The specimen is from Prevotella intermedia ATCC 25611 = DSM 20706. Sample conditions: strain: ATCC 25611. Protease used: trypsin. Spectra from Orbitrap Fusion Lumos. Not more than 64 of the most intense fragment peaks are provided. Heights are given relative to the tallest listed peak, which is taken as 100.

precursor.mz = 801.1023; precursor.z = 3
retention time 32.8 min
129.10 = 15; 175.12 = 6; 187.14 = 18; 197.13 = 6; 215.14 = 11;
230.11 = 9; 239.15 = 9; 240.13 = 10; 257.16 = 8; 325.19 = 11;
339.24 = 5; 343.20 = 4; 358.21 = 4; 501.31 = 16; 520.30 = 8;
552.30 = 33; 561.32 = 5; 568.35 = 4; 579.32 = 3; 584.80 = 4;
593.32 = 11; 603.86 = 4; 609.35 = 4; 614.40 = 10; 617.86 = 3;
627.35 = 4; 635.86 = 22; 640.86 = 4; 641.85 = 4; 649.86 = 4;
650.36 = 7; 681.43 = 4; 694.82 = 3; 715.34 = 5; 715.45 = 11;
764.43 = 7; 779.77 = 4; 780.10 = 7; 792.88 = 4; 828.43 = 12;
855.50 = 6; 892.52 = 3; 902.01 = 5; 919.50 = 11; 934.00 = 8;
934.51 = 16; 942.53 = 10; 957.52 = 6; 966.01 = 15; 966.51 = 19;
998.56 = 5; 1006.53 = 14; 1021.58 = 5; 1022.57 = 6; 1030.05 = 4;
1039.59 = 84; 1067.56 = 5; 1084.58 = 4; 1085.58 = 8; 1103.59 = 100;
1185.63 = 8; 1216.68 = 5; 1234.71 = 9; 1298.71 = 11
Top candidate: ITQKPIKDM[Oxidation]NLPSGM[Oxidation]TIGGLVR (confident)
Chemical formula: C103H181N29O32S2
Matched intensity: 77%
Precursor neutral mass: 2400.285 Da
Residues the ladder does not order: I1-T2, K7-N10, G14-M15, G18-V21
Peak labels: 175.12: y1, 501.31: y5, 614.40: y6, 715.45: y7, 919.50: y9, 1006.53: y10, 1103.59: y11, 552.30: y11^2, 1216.68: y12, 966.01: y18^2, 1030.05: y19^2, 215.14: b2, 343.20: b3, 568.35: b5, 681.43: b6, 1185.63: b10, 593.32: b10^2, 1298.71: b11, 649.86: b11^2, 257.16: y2-NH3, 855.50: y9-CH4SO, 942.53: y10-CH4SO, 1039.59: y11-CH4SO, 1085.58: y11-H2O, 520.30: y11-CH4SO^2, 934.00: y18-CH4SO^2, 197.13: b2-H2O, 325.19: b3-H2O, 584.80: b10-NH3^2, 1234.71: b11-CH4SO, 640.86: b11-H2O^2, 187.14: a2, 779.77: prec-CH4SO^3, 230.11: int(TQ), 339.24: int(KPI), 358.21: int(TQK), 715.34: int(PIKDM[Oxidation]N), 780.10: prec-CH4SO^3+i, 934.51: y18-CH4SO^2+i, 966.51: y18^2+i